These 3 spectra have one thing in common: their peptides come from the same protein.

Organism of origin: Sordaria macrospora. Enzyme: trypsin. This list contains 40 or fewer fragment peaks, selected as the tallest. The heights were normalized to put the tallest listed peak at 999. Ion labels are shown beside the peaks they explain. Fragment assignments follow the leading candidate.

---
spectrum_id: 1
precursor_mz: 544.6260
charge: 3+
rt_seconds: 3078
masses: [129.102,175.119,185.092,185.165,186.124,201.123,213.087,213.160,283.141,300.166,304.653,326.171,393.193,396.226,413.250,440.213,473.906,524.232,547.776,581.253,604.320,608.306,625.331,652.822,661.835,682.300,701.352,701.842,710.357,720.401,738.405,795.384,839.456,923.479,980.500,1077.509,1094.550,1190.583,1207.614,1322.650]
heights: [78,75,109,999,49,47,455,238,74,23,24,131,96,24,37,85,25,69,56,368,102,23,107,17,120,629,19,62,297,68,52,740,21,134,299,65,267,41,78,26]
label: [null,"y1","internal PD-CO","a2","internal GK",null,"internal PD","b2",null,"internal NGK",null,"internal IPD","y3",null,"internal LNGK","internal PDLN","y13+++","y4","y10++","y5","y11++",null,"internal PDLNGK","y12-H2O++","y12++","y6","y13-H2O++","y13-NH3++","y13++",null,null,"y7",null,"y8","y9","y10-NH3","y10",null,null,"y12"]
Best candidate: VIPDLNGKLTGMSMR
Confidence: 0.99

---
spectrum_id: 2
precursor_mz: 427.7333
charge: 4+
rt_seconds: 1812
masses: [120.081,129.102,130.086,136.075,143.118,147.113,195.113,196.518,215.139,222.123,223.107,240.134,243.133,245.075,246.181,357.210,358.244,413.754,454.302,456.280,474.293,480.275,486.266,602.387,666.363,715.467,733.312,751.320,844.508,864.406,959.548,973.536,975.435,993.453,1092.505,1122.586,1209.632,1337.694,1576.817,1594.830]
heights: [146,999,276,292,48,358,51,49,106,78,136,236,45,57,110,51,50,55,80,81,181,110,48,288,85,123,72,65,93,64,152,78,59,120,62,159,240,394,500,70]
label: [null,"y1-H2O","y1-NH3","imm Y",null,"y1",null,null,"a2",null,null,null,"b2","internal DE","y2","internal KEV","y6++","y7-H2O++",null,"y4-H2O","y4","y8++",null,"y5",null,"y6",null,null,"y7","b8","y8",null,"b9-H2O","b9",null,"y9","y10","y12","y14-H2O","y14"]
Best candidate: IEKGASYDEIKEVVK
Confidence: 0.99

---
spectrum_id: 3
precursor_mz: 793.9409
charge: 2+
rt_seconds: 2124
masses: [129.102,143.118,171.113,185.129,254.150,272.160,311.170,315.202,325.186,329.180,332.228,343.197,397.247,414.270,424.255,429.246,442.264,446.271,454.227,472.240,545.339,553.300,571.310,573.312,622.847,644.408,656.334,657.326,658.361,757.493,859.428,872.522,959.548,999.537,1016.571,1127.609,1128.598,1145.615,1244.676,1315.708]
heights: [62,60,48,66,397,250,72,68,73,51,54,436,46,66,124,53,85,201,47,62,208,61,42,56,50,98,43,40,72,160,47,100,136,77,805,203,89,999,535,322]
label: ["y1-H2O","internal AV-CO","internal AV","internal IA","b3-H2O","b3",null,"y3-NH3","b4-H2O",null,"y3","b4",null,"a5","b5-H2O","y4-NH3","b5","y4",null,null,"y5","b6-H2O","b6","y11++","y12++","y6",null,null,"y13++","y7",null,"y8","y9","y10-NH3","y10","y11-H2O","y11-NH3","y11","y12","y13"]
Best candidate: GTIAVEGSDLVVNGKK
Confidence: 0.99

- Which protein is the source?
  Glyceraldehyde-3-phosphate dehydrogenase (GPD, Q8WZN0).

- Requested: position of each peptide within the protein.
  GTIAVEGSDLVVNGKK (57-72), VIPDLNGKLTGMSMR (219-233), IEKGASYDEIKEVVK (248-262).

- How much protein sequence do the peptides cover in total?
  14% of the sequence (46 out of 338 residues).